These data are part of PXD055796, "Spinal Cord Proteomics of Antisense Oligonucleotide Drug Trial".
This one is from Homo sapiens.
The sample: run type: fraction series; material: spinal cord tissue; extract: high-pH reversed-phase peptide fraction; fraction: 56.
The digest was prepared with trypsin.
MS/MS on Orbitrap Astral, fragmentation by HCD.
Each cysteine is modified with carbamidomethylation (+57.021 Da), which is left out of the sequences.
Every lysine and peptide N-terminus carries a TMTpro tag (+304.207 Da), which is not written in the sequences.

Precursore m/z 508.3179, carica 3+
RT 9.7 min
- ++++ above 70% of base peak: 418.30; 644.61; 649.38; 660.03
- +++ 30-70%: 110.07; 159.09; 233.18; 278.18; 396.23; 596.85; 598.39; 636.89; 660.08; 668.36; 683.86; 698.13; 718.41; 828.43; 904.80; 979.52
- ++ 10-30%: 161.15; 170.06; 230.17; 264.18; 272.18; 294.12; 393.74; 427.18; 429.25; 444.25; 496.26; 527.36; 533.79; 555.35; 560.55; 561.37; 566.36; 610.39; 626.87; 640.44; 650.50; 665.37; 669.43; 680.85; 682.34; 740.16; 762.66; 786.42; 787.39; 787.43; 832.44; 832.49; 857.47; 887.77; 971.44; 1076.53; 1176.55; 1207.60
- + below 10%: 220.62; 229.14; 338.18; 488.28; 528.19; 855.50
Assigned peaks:
110.07	imm(H)
159.09	imm(W)
278.18	b2²⁺
418.30	b1
527.36	a2
555.35	b2
598.39	y2
640.44	a3
669.43	y3
855.50	y4
Rank 1: LHLWAFK [good]
Chemical formula: C63[13C]14H117N13[15N]4O14
Calculated mass: 1521.9317 Da
Precursor mass error: +0.1 ppm
Backbone bonds with an ion: 5 of 6
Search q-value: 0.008
Precursor neutral mass: 1521.932 Da
Residues whose order the peaks leave open: F6-K7